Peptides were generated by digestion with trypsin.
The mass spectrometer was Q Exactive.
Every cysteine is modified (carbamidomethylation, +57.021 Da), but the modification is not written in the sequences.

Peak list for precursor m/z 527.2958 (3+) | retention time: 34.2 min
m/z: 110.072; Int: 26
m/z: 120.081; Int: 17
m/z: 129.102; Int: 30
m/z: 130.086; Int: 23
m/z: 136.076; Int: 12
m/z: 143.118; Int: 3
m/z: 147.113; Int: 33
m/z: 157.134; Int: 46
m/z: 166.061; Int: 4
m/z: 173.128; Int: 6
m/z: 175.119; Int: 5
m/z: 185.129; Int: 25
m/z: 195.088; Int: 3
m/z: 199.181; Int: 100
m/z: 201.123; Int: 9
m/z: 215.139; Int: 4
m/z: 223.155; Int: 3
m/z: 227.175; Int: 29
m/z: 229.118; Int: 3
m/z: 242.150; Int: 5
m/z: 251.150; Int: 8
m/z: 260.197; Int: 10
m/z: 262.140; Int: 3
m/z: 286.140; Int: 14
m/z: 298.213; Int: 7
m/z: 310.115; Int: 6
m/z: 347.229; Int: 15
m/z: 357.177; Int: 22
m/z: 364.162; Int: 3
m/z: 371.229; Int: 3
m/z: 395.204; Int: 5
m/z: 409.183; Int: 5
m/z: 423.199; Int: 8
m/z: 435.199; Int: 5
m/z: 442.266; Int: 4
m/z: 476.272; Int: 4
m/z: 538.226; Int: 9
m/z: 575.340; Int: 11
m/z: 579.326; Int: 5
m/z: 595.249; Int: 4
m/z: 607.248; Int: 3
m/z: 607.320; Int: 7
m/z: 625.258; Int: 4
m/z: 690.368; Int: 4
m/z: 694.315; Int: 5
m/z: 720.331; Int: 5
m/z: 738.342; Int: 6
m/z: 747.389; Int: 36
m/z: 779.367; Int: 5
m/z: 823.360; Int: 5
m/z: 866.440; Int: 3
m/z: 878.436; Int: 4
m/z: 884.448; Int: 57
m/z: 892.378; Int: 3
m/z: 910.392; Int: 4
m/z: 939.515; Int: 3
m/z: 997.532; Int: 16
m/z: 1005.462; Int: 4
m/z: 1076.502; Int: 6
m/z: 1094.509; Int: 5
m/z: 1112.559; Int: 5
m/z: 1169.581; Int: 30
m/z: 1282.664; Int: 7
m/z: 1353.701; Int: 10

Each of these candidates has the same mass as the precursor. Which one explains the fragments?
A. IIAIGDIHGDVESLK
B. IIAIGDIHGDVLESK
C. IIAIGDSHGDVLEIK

Candidate A.

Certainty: 0.99
Fragment ions: H immonium (110.072) | y1-H2O (129.102) | y1-NH3 (130.086) | y1 (147.113) | int. IA-CO (157.134) | int. SL-CO (173.128) | int. IA (185.129) | int. HG (195.088) | a2 (199.181) | int. SL (201.123) | int. IH-CO (223.155) | b2 (227.175) | int. DI (229.118) | int. AIG (242.150) | int. IH (251.150) | y2 (260.197) | int. IGD (286.140) | b3 (298.213) | int. HGD (310.115) | y3 (347.229) | int. AIGD (357.177) | int. HGDV (409.183) | int. GDIH (423.199) | y4 (476.272) | y5 (575.340) | y6 (690.368) | y7 (747.389) | y8-H2O (866.440) | y8 (884.448) | y9 (997.532) | y10 (1112.559) | y11 (1169.581) | y12 (1282.664) | y13 (1353.701)